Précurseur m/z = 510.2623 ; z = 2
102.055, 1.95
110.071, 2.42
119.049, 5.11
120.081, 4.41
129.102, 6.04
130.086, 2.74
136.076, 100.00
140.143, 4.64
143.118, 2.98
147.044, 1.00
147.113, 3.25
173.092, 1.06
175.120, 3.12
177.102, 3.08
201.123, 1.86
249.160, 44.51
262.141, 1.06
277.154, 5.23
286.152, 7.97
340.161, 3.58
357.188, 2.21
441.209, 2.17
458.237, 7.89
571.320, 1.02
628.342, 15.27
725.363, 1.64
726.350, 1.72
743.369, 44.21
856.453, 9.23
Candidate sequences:
#1 YLDGLTAE(-h2o)R [90%]
Modifications: dehydration on E8
Cleavages seen: 8 of 8
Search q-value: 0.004
Protein: Keratin, type II cytoskeletal 2 epidermal (KRT2, P35908)
Species: Homo sapiens
Order taken from the database: none
Fragment matches: {"136.076": "imm Y", "249.160": "a2", "743.369": "y7", "628.342": "y6", "856.453": "y8", "286.152": "y2", "458.237": "y4", "277.154": "b2", "340.161": "y3-17", "175.120": "y1", "357.188": "y3", "441.209": "y4-17", "725.363": "y7-18", "173.092": "int. TA", "571.320": "y5"}

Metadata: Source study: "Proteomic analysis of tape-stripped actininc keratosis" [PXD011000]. The sample comes from Homo sapiens. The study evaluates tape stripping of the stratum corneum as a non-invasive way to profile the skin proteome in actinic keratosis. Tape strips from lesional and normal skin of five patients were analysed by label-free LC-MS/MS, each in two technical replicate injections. Experimental condition: material: skin stratum corneum (tape strip); clinical group: normal skin. The protein sample was treated with trypsin for digestion. Fragmentation: HCD; instrument: Q Exactive.